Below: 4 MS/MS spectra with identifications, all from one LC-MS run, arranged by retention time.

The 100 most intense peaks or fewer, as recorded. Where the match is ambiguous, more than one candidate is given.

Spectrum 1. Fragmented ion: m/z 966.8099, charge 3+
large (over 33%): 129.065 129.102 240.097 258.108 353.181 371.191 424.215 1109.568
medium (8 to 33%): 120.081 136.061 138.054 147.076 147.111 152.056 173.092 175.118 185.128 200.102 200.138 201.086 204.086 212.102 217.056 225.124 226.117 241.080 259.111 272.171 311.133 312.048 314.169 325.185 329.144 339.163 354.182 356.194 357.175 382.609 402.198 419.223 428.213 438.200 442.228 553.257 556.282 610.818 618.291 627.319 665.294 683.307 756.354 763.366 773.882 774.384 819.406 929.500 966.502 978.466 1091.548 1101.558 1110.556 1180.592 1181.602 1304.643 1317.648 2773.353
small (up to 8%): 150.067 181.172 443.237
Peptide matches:
1. EQLAEQVQQAQQAEHAPKQEAHQGSK, probable
Calculated monoisotopic mass: 2897.4016 Da
Order taken from the database: E1-Q2, E5-E14, P17-Q19, Q23-S25
Fragment assignments: 240.10: b2-H2O, 258.11: b2, 353.18: b3-H2O, 129.10: y1-H2O, 1109.57: y10, 424.22: b4-H2O, 371.19: b3, 556.28: y5, 442.23: b4, 627.32: y6, 201.09: AE internal, 329.14: AEQ internal, 419.22: y4, 354.18: b3-H2O isotope, 241.08: b2-NH3, 553.26: b5-H2O, 1180.59: y11, 339.16: EQV-H2O internal, 311.13: AEQ-H2O internal, 1091.55: y10-H2O, 356.19: QVQ internal, 756.35: y7, 1181.60: y11 isotope, 173.09: AE-CO internal, 402.20: y4-NH3, 1317.65: y12, 428.21: AEQV internal, 357.18: EQV internal, 314.17: LAE internal, 259.11: b2 isotope, 978.47: y18-NH3++, 200.10: QA internal, 185.13: LA internal, 147.11: y1

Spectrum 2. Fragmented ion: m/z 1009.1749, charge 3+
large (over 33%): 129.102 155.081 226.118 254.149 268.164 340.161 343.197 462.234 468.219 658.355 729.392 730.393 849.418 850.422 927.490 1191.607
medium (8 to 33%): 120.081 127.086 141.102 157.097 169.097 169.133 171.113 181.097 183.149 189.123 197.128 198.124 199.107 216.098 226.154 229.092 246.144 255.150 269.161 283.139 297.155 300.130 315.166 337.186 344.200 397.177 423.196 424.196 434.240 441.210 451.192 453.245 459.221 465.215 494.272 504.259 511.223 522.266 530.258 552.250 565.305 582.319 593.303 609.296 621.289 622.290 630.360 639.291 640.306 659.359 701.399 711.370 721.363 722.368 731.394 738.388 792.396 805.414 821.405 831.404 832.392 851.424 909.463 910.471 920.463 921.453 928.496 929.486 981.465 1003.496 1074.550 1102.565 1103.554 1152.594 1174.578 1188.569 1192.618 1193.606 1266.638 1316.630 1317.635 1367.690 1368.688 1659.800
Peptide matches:
1. KADFPVAPTPQNTPANNAPISSHAQQPGVA, probable
Calculated monoisotopic mass: 3024.5053 Da
Order taken from the database: K1-D3, P5-V6, P8-T9, P10-Q11, P14-A18, P19-I20, S21-Q26, V29-A30
Fragment assignments: 343.20: y4, 729.39: b7, 254.15: PGV internal, 927.49: b9, 730.39: b7 isotope, 658.36: b6, 462.23: b4, 1191.61: y12, 468.22: PANNA internal, 268.16: PVA internal, 340.16: PQN internal, 928.50: b9 isotope, 441.21: TPQN internal, 593.30: PISSHA internal, 283.14: PAN internal, 344.20: y4 isotope, 189.12: y2, 1192.62: y12 isotope, 701.40: a7, 315.17: b3, 630.36: a6, 1367.69: b13, 522.27: PISSH internal, 434.24: a4, 465.22: HAQQ internal, 1003.50: precursor-NH3+++, 659.36: b6 isotope, 297.16: b3-H2O, 1368.69: b13 isotope, 120.08: immonium F, 246.14: y3, 300.13: ANN internal, 981.47: y10, 459.22: DFPV internal, 731.39: b7 2nd isotope, 821.41: y17-NH3++, 1152.59: b11, 609.30: PQNTPA internal, 1266.64: b12, 255.15: PGV internal isotope, 1174.58: y12-NH3, 171.11: y2-H2O, 504.26: b10-NH3++

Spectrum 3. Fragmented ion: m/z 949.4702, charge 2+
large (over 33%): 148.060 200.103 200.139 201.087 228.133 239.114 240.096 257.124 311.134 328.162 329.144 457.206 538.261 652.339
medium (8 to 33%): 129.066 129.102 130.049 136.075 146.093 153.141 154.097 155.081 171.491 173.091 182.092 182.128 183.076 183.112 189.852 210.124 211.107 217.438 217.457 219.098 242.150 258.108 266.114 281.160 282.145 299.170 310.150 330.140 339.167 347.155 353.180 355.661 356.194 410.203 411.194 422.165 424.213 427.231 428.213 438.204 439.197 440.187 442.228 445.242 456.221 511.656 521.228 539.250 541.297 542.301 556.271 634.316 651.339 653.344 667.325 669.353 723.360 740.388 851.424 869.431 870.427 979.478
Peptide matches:
1. QVAEQLAEQVQQAQQAE, confident
Calculated monoisotopic mass: 1896.9177 Da
Order taken from the database: Q1-V2, Q9-Q14
Fragment assignments: 329.14: y3-H2O, 240.10: EQ-H2O internal, 200.10: QA internal, 328.16: QQA internal, 228.13: b2, 201.09: y2-H2O, 457.21: y4-H2O, 257.12: QQ internal, 538.26: b5-H2O, 200.14: a2, 148.06: y1, 556.27: b5, 669.35: b6, 539.25: b5-NH3, 428.21: b4, 410.20: b4-H2O, 442.23: AEQL internal, 258.11: EQ internal, 299.17: b3, 219.10: y2, 456.22: QQAQ internal, 979.48: b9-H2O, 869.43: b8, 870.43: b8 isotope, 651.34: b6-H2O, 723.36: b7-NH3, 356.19: QVQ internal, 130.05: y1-H2O, 347.16: y3, 740.39: b7, 282.15: b3-NH3, 242.15: QL internal, 427.23: VQQA internal, 281.16: b3-H2O, 851.42: b8-H2O, 211.11: b2-NH3, 210.12: b2-H2O

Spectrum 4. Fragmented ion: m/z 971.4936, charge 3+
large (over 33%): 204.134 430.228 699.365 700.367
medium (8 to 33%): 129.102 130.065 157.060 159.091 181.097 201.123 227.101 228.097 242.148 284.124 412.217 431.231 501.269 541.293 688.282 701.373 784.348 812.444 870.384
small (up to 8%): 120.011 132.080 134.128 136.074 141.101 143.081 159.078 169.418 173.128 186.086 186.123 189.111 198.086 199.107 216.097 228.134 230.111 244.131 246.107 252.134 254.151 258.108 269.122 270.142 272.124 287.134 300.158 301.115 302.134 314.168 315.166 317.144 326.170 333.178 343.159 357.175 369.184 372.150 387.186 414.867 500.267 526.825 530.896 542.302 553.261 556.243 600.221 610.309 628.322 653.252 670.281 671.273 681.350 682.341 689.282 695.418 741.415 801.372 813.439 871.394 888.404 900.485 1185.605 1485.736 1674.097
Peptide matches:
1. SSAAADNAISIADLQIWSAQSIPTAPEGK, probable
Calculated monoisotopic mass: 2911.4563 Da
Source protein: Galactose oxidase (ALT_3262, A0AAN4PGI6)
Order taken from the database: S1-A3, A5-A8, I11-W17, S18-S21, P23-T24, G28-K29
Fragment assignments: 699.37: y7, 430.23: y4, 700.37: y7 isotope, 204.13: y2, 159.09: immonium W, 431.23: y4 isotope, 501.27: y5, 228.10: b3-H2O, 688.28: b8, 242.15: LQ internal, 201.12: IS internal, 812.44: y8, 412.22: y4-H2O, 227.10: PE internal, 701.37: y7 2nd isotope, 129.10: y1-H2O, 181.10: PT-H2O internal, 157.06: b2-H2O, 784.35: b9-NH3, 284.12: PEG internal, 270.14: PTA internal, 199.11: PT internal, 186.12: y2-H2O, 173.13: IS-CO internal, 252.13: PTA-H2O internal, 372.15: AADN internal, 670.28: b8-H2O, 357.18: DLQ internal, 317.14: b4, 681.35: y7-H2O, 315.17: y3-H2O, 246.11: b3, 801.37: b9, 287.13: SAQ internal, 553.26: PTAPEG internal, 600.22: b7-NH3, 689.28: b8 isotope, 230.11: SAA internal, 387.19: SIAD internal, 333.18: y3, 1185.61: y12, 301.12: ADN internal, 186.09: NA internal, 682.34: y7-NH3, 198.09: QS-H2O internal, 888.40: b10, 143.08: AA internal, 269.12: SAQ-H2O internal, 258.11: AAD internal, 216.10: QS internal

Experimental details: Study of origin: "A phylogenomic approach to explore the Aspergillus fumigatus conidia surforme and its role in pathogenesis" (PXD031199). The sample: material: conidial surface peptides (trypsin shaving); medium: potato dextrose agar. Proteolysis: trypsin. The experiment used Q Exactive HF as its mass spectrometer.